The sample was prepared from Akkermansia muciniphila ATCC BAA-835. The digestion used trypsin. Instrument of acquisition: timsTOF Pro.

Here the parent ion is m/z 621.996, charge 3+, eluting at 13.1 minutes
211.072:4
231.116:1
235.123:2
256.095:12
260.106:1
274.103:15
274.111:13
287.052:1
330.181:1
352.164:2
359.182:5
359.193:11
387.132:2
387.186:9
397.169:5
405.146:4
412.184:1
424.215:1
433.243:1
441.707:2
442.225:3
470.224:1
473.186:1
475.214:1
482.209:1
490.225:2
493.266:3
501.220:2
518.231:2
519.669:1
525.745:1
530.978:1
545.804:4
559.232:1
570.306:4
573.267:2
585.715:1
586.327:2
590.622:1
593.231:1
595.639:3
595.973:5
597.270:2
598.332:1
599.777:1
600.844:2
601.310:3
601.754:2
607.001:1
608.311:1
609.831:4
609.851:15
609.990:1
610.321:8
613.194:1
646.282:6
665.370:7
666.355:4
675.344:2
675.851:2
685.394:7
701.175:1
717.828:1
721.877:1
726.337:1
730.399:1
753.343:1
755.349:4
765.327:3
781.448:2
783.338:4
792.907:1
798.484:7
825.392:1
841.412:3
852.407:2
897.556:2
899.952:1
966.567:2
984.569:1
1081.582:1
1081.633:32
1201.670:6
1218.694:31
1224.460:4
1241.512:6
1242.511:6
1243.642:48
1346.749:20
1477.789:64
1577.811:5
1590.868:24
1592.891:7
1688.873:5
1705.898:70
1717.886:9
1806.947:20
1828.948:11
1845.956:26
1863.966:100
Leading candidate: GTDIMQHPSVIVRPGEK
Estimated probability: 0.99
Competing matches: none close
Modified residues: none | Elemental formula: C80H134N24O25S | Calculated monoisotopic mass: 1862.9673 Da | Explained intensity: 67% | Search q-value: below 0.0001 | Source protein: Type II and III secretion system protein (Amuc_1638, B2UM14) | Residues: 589-605 | Protein's organism: Akkermansia muciniphila | Observed mass: 1862.966 Da | Stretches of unproven order: R13-E16
Peak assignments: 586.327 = y5, 685.394 = y6, 798.484 = y7, 897.556 = y8, 984.569 = y9, 1081.633 = y10, 1218.694 = y11, 609.851 = y11 2+, 1346.749 = y12, 1477.789 = y13, 1590.868 = y14, 1705.898 = y15, 1806.947 = y16, 274.103 = b3, 387.186 = b4, 518.231 = b5, 646.282 = b6, 783.338 = b7, 1717.886 = b16, 781.448 = y7-NH3, 966.567 = y9-H2O, 1201.670 = y11-NH3, 600.844 = y11-H2O 2+, 665.370 = y12-NH3 2+, 730.399 = y13-H2O 2+, 1688.873 = y15-NH3, 256.095 = b3-H2O, 765.327 = b7-H2O, 475.214 = b9-H2O 2+, 359.193 = a4, 755.349 = a7, 1863.966 = precursor, 260.106 = MQ internal